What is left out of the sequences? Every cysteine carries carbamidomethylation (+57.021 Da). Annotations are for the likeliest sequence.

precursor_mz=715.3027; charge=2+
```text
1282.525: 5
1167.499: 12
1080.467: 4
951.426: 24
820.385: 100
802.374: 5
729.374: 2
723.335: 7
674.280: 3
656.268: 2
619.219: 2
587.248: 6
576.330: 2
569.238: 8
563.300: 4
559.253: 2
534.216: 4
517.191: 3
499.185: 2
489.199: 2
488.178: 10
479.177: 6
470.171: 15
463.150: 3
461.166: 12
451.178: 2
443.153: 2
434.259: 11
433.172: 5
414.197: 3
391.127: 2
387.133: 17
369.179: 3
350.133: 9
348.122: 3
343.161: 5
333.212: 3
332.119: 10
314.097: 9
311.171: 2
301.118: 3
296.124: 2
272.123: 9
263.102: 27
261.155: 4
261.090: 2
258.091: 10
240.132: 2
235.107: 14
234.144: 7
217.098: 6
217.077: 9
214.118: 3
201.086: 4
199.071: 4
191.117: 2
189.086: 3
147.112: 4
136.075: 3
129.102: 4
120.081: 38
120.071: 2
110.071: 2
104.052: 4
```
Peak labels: {"y7": 820.385, "imm(F)": 120.081, "b2": 263.102, "y8": 951.426, "internal PCE": 387.133, "a2": 235.107, "b4-H2O": 461.166, "y10": 1167.499, "y4": 434.259, "internal PCET": 488.178, "internal PC": 258.091, "b3": 350.133, "y6": 723.335, "y2": 234.144, "internal PCETV": 587.248, "b4": 479.177, "y7-H2O": 802.374, "y11": 1282.525, "y5": 563.300, "y1": 147.112, "y9": 1080.467, "y1-H2O": 129.102, "imm(M)": 104.052, "internal SEM": 348.122, "y3": 333.212, "internal PCETVS": 674.280, "internal DSEM": 463.150, "internal EM": 261.090, "a4": 451.178, "internal CET": 391.127}
Possible peptides:
1. FDSEMPCETVSK	very strong
Chemical formula: C59H92N14O23S2 | Precursor mass error: +0.5 ppm | Measured neutral mass: 1428.591 Da | Residues whose order the peaks leave open: none

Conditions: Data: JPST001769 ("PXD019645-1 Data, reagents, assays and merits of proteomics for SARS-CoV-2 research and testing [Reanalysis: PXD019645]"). Digestion of the proteins employed trypsin. Acquisition instrument: Orbitrap Fusion Lumos.